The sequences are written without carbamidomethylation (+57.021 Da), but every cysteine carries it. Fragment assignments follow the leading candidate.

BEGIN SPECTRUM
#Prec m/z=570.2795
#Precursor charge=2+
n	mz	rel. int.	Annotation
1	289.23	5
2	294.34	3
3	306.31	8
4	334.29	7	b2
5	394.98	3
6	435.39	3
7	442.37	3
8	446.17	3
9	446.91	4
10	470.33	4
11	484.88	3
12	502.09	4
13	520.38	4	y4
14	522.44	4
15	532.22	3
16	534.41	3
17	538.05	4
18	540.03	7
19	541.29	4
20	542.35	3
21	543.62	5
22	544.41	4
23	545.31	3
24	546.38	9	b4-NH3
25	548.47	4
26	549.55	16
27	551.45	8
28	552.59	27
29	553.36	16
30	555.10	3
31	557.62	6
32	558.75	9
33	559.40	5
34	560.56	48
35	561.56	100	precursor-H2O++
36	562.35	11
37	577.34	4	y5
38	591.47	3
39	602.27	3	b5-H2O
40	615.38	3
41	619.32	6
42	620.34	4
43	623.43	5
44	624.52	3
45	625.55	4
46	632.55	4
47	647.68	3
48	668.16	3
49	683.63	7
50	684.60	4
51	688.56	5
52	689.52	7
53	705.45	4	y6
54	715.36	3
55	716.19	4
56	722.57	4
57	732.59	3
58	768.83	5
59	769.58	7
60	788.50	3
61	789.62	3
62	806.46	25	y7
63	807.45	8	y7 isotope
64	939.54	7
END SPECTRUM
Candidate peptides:
- WFTQGPEFK - secure
Elemental formula: C56H74N12O14; Precursor error: -0.3 ppm; Matched intensity: 33%; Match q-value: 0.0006; Neutral mass: 1138.544 Da; Residues whose order the peaks leave open: W1-F2, P6-K9

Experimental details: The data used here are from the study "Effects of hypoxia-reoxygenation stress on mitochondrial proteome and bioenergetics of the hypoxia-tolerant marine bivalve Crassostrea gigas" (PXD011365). Derived from Magallana gigas. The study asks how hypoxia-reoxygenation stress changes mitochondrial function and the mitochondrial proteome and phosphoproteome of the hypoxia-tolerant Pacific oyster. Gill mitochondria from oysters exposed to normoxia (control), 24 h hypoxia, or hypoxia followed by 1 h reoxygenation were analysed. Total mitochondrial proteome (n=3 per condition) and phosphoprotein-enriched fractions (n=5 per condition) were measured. Experimental condition: material: gill mitochondria; extract: phosphoprotein-enriched mitochondrial proteins. Digestion: trypsin. Expect fragment mass errors of up to 0.5 m/z.